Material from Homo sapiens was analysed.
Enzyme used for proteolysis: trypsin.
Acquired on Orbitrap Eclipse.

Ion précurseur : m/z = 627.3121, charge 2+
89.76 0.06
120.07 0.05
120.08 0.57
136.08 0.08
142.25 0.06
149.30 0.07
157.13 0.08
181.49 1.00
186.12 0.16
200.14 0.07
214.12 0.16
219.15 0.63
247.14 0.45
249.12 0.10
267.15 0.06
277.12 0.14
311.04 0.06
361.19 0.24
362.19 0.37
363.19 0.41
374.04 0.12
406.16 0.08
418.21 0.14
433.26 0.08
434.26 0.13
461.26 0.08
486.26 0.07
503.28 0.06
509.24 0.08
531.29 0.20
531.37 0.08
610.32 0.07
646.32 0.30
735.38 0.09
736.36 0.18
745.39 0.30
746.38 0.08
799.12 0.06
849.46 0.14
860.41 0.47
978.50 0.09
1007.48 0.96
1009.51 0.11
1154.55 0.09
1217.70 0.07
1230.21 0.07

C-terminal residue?
Arginine, symbol R.

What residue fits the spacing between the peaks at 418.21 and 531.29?
Observed 113.08, residue mass 113.08, matched to leucine or isoleucine (L/I).

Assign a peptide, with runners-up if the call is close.
VFFDVDIGGER
Match confidence: very strong, 99%

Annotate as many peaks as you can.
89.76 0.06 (?)
120.07 0.05 (?)
120.08 0.57 (immonium F)
136.08 0.08 (?)
142.25 0.06 (?)
149.30 0.07 (?)
157.13 0.08 (?)
181.49 1.00 (?)
186.12 0.16 (?)
200.14 0.07 (?)
214.12 0.16 (?)
219.15 0.63 (a2)
247.14 0.45 (b2)
249.12 0.10 (?)
267.15 0.06 (?)
277.12 0.14 (?)
311.04 0.06 (?)
361.19 0.24 (y3)
362.19 0.37 (?)
363.19 0.41 (?)
374.04 0.12 (?)
406.16 0.08 (?)
418.21 0.14 (y4)
433.26 0.08 (?)
434.26 0.13 (?)
461.26 0.08 (?)
486.26 0.07 (?)
503.28 0.06 (?)
509.24 0.08 (b4)
531.29 0.20 (y5)
531.37 0.08 (?)
610.32 0.07 (?)
646.32 0.30 (y6)
735.38 0.09 (?)
736.36 0.18 (?)
745.39 0.30 (y7)
746.38 0.08 (?)
799.12 0.06 (?)
849.46 0.14 (?)
860.41 0.47 (y8)
978.50 0.09 (?)
1007.48 0.96 (y9)
1009.51 0.11 (?)
1154.55 0.09 (y10)
1217.70 0.07 (?)
1230.21 0.07 (?)